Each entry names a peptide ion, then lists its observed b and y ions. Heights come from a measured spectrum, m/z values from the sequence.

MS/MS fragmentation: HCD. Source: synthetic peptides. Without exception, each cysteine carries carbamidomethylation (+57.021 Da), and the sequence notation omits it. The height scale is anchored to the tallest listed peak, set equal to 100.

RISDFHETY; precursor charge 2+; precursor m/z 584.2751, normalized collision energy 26
[182.081,9] "y1"
[270.192,1] "b2"
[283.129,15] "y2"
[357.224,1] "b3"
[378.693,38] "b6++"
[412.171,4] "y3"
[443.214,100] "b7++"
[472.251,34] "b4"
[493.738,92] "b8++"
[549.230,5] "y4"
[619.320,23] "b5"
[696.299,11] "y5"
[756.379,28] "b6"
[885.421,17] "b7"
[898.358,1] "y7"
[986.469,1] "b8"
[1011.442,1] "y8"

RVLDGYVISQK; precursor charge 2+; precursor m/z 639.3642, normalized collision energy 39
[147.113,30] "y1"
[256.177,2] "b2"
[275.171,7] "y2"
[352.690,1] "b6++"
[362.203,29] "y3"
[369.261,5] "b3"
[402.224,1] "b7++"
[475.287,7] "y4"
[484.288,71] "b4"
[541.309,28] "b5"
[574.356,1] "y5"
[704.373,93] "b6"
[794.441,2] "y7"
[803.441,100] "b7"
[916.525,21] "b8"
[1003.557,15] "b9"
[1131.616,5] "b10"

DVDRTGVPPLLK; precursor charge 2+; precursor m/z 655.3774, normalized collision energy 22
[147.113,36] "y1"
[260.197,24] "y2"
[420.714,12] "b8++"
[469.241,22] "b9++"
[470.334,10] "y4"
[490.816,12] "y9++"
[567.386,77] "y5"
[597.864,31] "y11++"
[743.368,100] "b7"
[1050.558,43] "b10"
[1163.642,49] "b11"

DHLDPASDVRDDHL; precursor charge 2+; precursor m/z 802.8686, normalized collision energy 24
[253.093,40] "b2"
[269.161,11] "y2"
[366.177,34] "b3"
[384.188,7] "y3"
[481.204,91] "b4"
[649.294,7] "b6"
[668.792,4] "b12++"
[676.826,7] "y12++"
[737.321,24] "b13++"
[745.355,43] "y13++"
[754.384,18] "y6"
[851.353,11] "b8"
[956.443,3] "y8"
[1106.522,4] "b10"
[1124.533,100] "y10"
[1221.549,8] "b11"
[1239.560,30] "y11"
[1336.576,12] "b12"
[1352.644,19] "y12"

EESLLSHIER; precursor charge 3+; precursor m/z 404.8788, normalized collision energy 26
[175.119,10] "y1"
[259.092,2] "b2"
[277.656,51] "y4++"
[304.162,11] "y2"
[321.172,75] "y5++"
[377.714,100] "y6++"
[417.246,27] "y3"
[434.256,18] "y7++"
[477.772,45] "y8++"
[542.293,2] "y9++"
[554.305,21] "y4"
[641.337,50] "y5"
[754.421,27] "y6"

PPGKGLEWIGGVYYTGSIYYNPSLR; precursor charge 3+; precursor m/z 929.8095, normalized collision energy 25
[175.119,7] "y1"
[472.288,29] "y4"
[586.331,21] "y5"
[596.330,7] "b12++"
[635.825,6] "y11++"
[677.861,10] "b13++"
[679.377,7] "b7"
[749.394,38] "y6"
[759.393,10] "b14++"
[809.917,11] "b15++"
[838.428,8] "b16++"
[865.457,10] "b8"
[912.457,100] "y7"
[938.486,6] "b18++"
[978.541,7] "b9"
[1025.542,20] "y8"
[1092.584,7] "b11"
[1112.573,21] "y9"
[1169.595,47] "y10"
[1191.652,19] "b12"
[1270.643,36] "y11"
[1354.715,10] "b13"
[1433.706,14] "y12"
[1596.769,7] "y13"

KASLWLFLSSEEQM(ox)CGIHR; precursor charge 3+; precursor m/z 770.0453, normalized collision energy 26
[175.119,94] "y1"
[200.139,35] "b2"
[312.178,95] "y2"
[395.178,32] "y6++"
[459.208,31] "y7++"
[523.729,37] "y8++"
[631.766,27] "y10++"
[642.314,62] "y5"
[675.282,84] "y11++"
[699.419,42] "b6"
[731.824,29] "y12++"
[789.349,30] "y6"
[805.359,62] "y13++"
[846.487,85] "b7"
[861.901,100] "y14++"
[917.408,47] "y7"
[954.940,67] "y15++"
[959.571,60] "b8"
[1046.451,28] "y8"
[1046.603,27] "b9"
[1054.998,100] "y17++"
[1067.508,42] "b18++"
[1090.517,94] "y18++"
[1349.557,34] "y11"

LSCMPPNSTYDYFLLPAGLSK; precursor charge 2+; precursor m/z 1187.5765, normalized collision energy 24
[234.145,2] "y2"
[347.229,1] "y3"
[361.154,14] "b3"
[404.250,2] "y4"
[475.287,1] "y5"
[492.194,5] "b4"
[572.340,43] "y6"
[589.247,3] "b5"
[685.424,8] "y7"
[686.300,1] "b6"
[798.508,3] "y8"
[800.343,1] "b7"
[887.375,2] "b8"
[893.457,1] "y16++"
[941.983,100] "y17++"
[945.577,2] "y9"
[988.423,2] "b9"
[1007.503,6] "y18++"
[1087.518,2] "y19++"
[1108.640,3] "y10"
[1151.486,1] "b10"
[1223.667,2] "y11"
[1266.513,1] "b11"
[1386.730,4] "y12"
[1429.576,1] "b12"
[1487.778,3] "y13"
[1574.810,2] "y14"
[1576.645,1] "b13"
[1688.853,1] "y15"
[1689.729,2] "b14"
[1785.906,5] "y16"
[1802.813,6] "b15"
[1882.958,16] "y17"

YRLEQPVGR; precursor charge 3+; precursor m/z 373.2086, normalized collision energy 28
[175.119,7] "y1"
[214.634,27] "y4++"
[217.132,1] "b3++"
[232.140,33] "y2"
[281.653,6] "b4++"
[320.172,17] "b2"
[331.209,28] "y3"
[345.682,4] "b5++"
[394.208,1] "b6++"
[428.262,100] "y4"
[433.256,12] "b3"
[477.778,1] "y8++"
[556.320,2] "y5"
[562.298,53] "b4"
[690.357,26] "b5"

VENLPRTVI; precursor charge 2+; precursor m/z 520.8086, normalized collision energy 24
[132.102,11] "y1"
[229.118,59] "b2"
[231.170,2] "y2"
[293.190,1] "y5++"
[332.218,1] "y3"
[343.161,46] "b3"
[349.732,1] "y6++"
[355.203,1] "b6++"
[405.727,7] "b7++"
[406.753,3] "y7++"
[455.261,14] "b8++"
[456.245,21] "b4"
[471.274,5] "y8++"
[488.319,3] "y4"
[553.298,1] "b5"
[585.372,100] "y5"
[698.456,13] "y6"
[709.399,1] "b6"
[810.447,5] "b7"
[812.499,64] "y7"
[909.515,10] "b8"
[941.541,8] "y8"

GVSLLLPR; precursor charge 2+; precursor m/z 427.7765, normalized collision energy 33
[157.097,33] "b2"
[175.119,19] "y1"
[244.129,14] "b3"
[272.172,30] "y2"
[385.256,48] "y3"
[498.340,94] "y4"
[611.424,24] "y5"
[698.456,100] "y6"